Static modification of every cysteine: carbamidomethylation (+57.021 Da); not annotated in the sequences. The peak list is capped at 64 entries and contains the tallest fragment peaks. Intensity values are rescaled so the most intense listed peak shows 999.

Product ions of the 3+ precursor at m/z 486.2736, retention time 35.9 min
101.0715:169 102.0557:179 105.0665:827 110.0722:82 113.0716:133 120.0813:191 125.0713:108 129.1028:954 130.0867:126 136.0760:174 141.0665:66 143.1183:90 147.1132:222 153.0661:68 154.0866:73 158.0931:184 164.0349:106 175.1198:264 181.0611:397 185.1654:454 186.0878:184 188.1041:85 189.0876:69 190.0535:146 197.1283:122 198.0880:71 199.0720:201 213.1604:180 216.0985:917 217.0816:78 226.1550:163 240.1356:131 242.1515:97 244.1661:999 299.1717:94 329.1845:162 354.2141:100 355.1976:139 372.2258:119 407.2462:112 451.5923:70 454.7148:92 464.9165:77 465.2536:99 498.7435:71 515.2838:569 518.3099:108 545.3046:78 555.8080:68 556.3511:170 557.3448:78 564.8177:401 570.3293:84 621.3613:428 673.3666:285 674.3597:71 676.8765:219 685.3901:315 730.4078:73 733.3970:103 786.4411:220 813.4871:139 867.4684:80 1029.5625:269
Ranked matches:
1) SQLVSQ[Deamidated]KEAIQPK: 50%
2) anything else: 50%
Neutral mass: 1455.799 Da
Matched peaks:
y1	147.11
y2	244.17
y3	372.23
y5	556.35
y6	685.39
y7	813.49
y7++	407.25
y9	1029.56
y10++	564.82
y11++	621.36
b2	216.10
b3	329.18
b5	515.28
y1-H2O	129.10
y1-NH3	130.09
y2-H2O	226.16
y3-H2O	354.21
y3-NH3	355.20
y10-H2O++	555.81
y12-NH3++	676.88
b2-H2O	198.09
b2-NH3	199.07
a2	188.10
int. LV-CO	185.17
int. SQ[Deamidated]-CO	189.09
int. LV	213.16
int. SQ[Deamidated]	217.08
int. QL	242.15
imm Q	101.07
imm E	102.06

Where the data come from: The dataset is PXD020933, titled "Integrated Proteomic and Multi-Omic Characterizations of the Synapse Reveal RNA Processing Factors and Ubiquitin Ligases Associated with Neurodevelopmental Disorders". Species listed for the study: Homo sapiens and Mus musculus. Sample details: material: cortex; genotype: wild type; treatment: immunoprecipitation with anti-CUL3; time: adult; extract: immunoprecipitate. Proteolysis: trypsin. Data were collected with HCD fragmentation on Q Exactive.